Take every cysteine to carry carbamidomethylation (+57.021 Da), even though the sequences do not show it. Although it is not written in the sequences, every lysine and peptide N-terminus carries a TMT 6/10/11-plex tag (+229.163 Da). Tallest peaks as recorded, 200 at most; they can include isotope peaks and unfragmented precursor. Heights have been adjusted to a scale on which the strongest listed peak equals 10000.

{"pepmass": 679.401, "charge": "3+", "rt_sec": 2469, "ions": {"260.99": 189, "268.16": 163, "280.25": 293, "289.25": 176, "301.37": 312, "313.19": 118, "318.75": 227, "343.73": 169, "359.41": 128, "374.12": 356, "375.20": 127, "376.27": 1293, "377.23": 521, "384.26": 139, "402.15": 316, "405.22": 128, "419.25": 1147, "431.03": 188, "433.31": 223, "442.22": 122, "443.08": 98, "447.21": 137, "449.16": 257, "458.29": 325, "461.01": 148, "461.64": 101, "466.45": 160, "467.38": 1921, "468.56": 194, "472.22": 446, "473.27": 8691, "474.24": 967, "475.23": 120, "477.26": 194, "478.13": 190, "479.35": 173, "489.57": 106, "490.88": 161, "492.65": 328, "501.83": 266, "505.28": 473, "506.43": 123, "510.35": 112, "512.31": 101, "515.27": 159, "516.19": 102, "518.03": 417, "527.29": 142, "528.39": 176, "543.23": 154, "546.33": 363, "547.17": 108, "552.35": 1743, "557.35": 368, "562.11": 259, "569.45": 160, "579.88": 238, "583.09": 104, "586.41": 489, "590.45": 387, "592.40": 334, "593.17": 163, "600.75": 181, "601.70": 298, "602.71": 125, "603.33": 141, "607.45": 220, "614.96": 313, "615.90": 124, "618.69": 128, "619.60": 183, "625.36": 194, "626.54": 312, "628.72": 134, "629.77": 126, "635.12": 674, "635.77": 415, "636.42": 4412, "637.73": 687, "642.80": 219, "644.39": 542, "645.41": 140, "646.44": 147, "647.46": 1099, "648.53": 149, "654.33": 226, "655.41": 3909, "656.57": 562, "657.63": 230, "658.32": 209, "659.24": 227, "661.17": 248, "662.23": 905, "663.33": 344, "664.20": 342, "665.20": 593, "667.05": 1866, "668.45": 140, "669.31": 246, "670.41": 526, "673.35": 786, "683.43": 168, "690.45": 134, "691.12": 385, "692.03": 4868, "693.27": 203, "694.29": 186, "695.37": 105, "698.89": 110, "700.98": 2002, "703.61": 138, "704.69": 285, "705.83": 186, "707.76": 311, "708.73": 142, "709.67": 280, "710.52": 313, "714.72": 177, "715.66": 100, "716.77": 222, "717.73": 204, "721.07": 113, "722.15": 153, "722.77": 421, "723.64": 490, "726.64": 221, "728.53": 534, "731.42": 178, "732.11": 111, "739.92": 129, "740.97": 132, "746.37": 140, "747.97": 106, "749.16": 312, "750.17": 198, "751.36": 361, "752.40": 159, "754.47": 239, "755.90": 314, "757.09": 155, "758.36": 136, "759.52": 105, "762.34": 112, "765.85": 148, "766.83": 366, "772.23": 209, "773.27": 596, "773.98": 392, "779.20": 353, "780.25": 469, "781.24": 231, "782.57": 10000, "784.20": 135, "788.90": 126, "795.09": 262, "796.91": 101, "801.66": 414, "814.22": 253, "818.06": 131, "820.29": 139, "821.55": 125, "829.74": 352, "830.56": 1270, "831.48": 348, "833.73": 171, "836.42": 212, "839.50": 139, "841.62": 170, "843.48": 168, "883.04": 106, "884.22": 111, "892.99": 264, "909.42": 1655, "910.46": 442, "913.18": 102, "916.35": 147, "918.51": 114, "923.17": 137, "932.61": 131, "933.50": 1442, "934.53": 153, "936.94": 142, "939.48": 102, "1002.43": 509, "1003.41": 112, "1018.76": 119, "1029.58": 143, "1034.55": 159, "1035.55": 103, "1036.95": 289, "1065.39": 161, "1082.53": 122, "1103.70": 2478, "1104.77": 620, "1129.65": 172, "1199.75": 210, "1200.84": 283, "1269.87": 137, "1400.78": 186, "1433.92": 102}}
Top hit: VNLVPSYTPSLYPK, very high, 99%
PTMs: only the fixed ones
Chemical formula: C91[13C]8H156N18[15N]2O25
Monoisotopic mass: 2035.1760 Da
Bonds covered: 9 of 13
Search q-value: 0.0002
Protein: Isoform 4 of Rap1 GTPase-activating protein 1 (RAP1GAP, P47736-4)
Residues whose order the peaks leave open: V1-V4, S6-Y7
Peak assignments: 376.27 = y1; 419.25 = y5^2+; 467.38 = y6^2+; 473.27 = y2; 474.24 = y2 13C; 501.83 = b7^2+; 552.35 = b8^2+; 636.42 = y3; 642.80 = y9^2+; 644.39 = b10^2+; 655.41 = b4; 656.57 = b4 13C; 700.98 = b11^2+; 782.57 = b12^2+; 836.42 = y5; 933.50 = y6; 934.53 = y6 13C; 1103.70 = b8; 1104.77 = b8 13C

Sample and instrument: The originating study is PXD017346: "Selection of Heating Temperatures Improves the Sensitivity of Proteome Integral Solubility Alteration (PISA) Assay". This sample is of Homo sapiens origin. Sample conditions: material: cell line lysate. The enzyme used for digestion was trypsin. Mass spectrometer: Orbitrap Fusion. Fragmentation method: CID. Fragment masses are of low resolution, good to about 0.5 m/z.